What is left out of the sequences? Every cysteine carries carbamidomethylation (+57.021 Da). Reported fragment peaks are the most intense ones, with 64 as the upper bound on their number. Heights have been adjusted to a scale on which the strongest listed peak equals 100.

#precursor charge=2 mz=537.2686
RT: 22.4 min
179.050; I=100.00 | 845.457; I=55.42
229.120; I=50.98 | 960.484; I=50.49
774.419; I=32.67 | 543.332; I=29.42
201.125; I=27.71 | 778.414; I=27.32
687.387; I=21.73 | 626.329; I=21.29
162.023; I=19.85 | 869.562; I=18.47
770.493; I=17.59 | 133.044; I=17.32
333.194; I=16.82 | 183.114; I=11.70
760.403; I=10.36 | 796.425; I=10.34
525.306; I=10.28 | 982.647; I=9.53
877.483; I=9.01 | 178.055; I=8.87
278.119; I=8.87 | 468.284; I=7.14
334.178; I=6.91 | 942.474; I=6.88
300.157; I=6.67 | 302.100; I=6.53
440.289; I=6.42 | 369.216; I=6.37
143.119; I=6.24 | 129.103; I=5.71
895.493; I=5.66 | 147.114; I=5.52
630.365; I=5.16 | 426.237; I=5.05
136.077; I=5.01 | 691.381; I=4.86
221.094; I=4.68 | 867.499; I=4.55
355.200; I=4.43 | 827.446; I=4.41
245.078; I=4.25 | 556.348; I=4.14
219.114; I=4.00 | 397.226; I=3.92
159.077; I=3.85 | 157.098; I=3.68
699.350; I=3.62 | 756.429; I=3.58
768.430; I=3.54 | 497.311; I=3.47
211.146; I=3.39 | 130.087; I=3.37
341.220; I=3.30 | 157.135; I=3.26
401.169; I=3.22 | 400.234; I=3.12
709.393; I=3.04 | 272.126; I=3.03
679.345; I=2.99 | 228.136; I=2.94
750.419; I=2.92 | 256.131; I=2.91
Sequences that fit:
1. VPTGLGPSSVC (good, 90%)
2. VTPGLGPSSVC (speculative, 10%)
Two adjacent residues could be the other way round.
PTMs: only the fixed ones
Observed mass: 1072.523 Da
Peptide ends: one end was not made by the enzyme
Interpreted peaks (best match):
133.044 → imm(C(cam))
179.050 → y1+
228.136 → internal GLG
256.131 → internal PTG
272.126 → internal PSS
278.119 → y2+
355.200 → b4+
369.216 → internal PTGL
426.237 → internal PTGLG
440.289 → a5+
468.284 → b5+
497.311 → a6+
525.306 → b6+
691.381 → b8-H2O+
709.393 → b8+
768.430 → a9+
778.414 → b9-H2O+
796.425 → b9+
867.499 → a10+
877.483 → b10-H2O+
895.493 → b10+

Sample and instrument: The analysed material came from Candidatus Kuenenia stuttgartensis. Sample conditions: run type: fraction series; strain: CSTR1; material: cell extract; extract: size exclusion fraction F17 (0.5 mL); fraction: F17. Cleaved with trypsin. The instrument was Orbitrap Fusion, and the fragmentation method was HCD.